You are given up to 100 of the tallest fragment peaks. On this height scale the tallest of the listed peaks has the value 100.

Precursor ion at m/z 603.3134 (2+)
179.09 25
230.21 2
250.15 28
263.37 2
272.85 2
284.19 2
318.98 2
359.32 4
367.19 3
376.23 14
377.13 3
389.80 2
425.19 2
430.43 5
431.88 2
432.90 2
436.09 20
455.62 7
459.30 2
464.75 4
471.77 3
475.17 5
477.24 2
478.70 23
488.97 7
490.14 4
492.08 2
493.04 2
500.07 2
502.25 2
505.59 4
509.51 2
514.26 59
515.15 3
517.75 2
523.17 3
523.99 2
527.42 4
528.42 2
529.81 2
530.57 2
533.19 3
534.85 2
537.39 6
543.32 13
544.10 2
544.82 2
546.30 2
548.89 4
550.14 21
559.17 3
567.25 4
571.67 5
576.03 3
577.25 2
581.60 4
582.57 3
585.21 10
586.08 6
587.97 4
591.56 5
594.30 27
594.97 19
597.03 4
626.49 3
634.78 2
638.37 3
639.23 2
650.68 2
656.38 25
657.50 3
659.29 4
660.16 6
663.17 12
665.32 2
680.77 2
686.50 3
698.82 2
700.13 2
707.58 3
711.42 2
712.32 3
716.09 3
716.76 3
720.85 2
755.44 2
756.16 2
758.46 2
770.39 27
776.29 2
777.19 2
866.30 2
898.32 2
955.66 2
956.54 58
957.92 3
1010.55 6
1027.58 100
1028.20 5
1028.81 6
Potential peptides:
1) [TMT6plex]-EALLNWAC[Carbamidomethyl] | 99%
Modifications: a TMT 6/10/11-plex tag on the N-terminus and carbamidomethylation on C8
Chemical formula: C51[13C]4H85N12[15N]O15S
Error: +0.8 ppm
Share of listed intensity explained: 51%
Bond coverage: 6 of 7
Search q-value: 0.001
Protein: Cathepsin B2 cysteine protease (PAPYR_7845, A0ABQ8UC18)
Organism: Paratrimastix pyriformis
Fragment ions:
mz,ion
179.09,y1
250.15,y2
436.09,y3
550.14,y4
663.17,y5
359.32,b1
543.32,b3
656.38,b4
770.39,b5
956.54,b6
1027.58,b7
533.19,y4-NH3
638.37,b4-H2O
1010.55,b7-NH3
594.30,prec-H2O^2
657.50,b4 M+1

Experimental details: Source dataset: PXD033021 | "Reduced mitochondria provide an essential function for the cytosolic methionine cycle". The sample originates from Paratrimastix pyriformis. Sample conditions: material: cells; tmt channels: differential centrifugation subcellular fractions (LOPIT). Digestion protease: trypsin. Spectra were recorded on Orbitrap Fusion using CID fragmentation. Fragments were measured at unit resolution, so match them within 0.5 m/z.